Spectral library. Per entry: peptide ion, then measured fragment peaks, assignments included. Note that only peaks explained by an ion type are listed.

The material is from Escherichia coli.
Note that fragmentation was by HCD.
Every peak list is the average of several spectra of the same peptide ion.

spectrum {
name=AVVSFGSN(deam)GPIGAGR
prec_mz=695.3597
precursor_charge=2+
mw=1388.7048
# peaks
120.081 26 <F immonium>
127.087 3 <internal GP-CO>
143.118 34 <a2>
155.082 3 <internal GP>
159.113 4 <internal VS-CO>
169.098 3 <internal VS-H2O>
171.113 50 <b2>
175.119 9 <y1>
187.108 13 <internal VS>
207.113 15 <internal SF-CO>
232.140 7 <y2>
235.108 6 <internal SF>
270.181 9 <b3>
303.179 4 <y3>
339.203 12 <b4-H2O>
357.215 7 <b4>
360.199 22 <y4>
570.338 12 <y6>
627.358 100 <y7>
742.387 22 <y8>
829.418 15 <y9>
868.427 4 <y10-H2O>
886.439 50 <y10>
1033.501 21 <y11>
1102.534 4 <y12-H2O>
1120.536 26 <y12>
1219.607 5 <y13>
}
Estimated probability: 0.99

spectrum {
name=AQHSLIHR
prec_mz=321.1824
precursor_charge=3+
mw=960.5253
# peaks
110.072 100 <H immonium>
112.087 7 <R-NH3 immonium>
158.092 6 <y1-NH3>
175.119 44 <y1>
182.093 8 <b2-H2O>
183.077 9 <b2-NH3>
312.178 22 <y2>
319.152 12 <b3-H2O>
337.162 5 <b3>
381.723 6 <y6^2+>
425.262 10 <y3>
538.347 7 <y4>
625.379 17 <y5>
}
Estimated probability: 0.99